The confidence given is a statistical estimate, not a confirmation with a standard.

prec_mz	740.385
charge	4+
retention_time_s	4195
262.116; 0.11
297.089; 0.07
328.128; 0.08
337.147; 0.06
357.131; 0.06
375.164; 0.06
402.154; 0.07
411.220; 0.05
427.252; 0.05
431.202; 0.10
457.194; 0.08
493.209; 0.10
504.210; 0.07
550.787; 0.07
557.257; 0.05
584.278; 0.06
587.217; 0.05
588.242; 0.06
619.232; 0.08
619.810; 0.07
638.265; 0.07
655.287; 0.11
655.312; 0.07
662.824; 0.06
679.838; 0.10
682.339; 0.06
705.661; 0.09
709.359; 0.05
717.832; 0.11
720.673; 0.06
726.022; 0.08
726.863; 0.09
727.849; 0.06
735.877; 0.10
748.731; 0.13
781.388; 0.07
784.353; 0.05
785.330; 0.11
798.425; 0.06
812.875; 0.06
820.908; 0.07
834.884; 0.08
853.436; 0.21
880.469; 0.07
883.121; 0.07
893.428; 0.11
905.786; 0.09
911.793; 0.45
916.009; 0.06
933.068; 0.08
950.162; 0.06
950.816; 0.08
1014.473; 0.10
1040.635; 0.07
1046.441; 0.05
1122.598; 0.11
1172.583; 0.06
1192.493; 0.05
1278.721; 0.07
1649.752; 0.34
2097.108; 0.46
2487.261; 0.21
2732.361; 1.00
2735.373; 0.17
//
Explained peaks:
y10²⁺: 550.787
y19: 2097.108
y20²⁺: 1122.598
y20³⁺: 748.731
y22: 2487.261
y23³⁺: 853.436
y25: 2732.361
Candidate: LISSAENFPEIAKPVFDKIHESNASSK
Confidence: 60%
Next best: something unlisted [40%]

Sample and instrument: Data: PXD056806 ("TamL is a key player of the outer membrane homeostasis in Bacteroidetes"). Source organism: Flavobacterium johnsoniae. Experimental condition: medium: CYE medium. The sample was digested using trypsin. Instrument of acquisition: timsTOF Pro.